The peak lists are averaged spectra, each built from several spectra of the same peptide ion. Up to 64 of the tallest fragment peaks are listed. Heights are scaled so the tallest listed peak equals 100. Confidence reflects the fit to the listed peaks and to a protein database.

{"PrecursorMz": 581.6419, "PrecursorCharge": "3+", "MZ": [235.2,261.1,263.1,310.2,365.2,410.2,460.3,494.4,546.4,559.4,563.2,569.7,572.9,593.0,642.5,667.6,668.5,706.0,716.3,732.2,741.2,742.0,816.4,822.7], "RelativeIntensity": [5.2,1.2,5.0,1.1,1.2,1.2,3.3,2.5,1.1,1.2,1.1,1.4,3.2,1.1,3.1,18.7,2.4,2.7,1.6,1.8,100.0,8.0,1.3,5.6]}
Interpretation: VYFPAHIVEQVSPEK
P(correct): 0.90
Could also be: n/a
Modifications: none
Formula: C82H123N19O23
Bonds covered: 5 of 14
Protein: Fatty acid synthase subunit beta (fas1, Q9UUG0)
Residues: 892-906
Stretches of unproven order: P4-V8, E9-V11, S12-K15
Matched peaks:
235.2	a(2)
263.1	b(2)
410.2	b(3)
460.3	y(4)
494.4	y(13)+++
642.5	b(11)++
667.6	y(12)++
741.2	y(13)++
816.4	y(7)
822.7	y(14)++

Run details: The biological source of the sample is Schizosaccharomyces pombe. Fragmented using CID. Expect fragment mass errors of up to 0.5 m/z.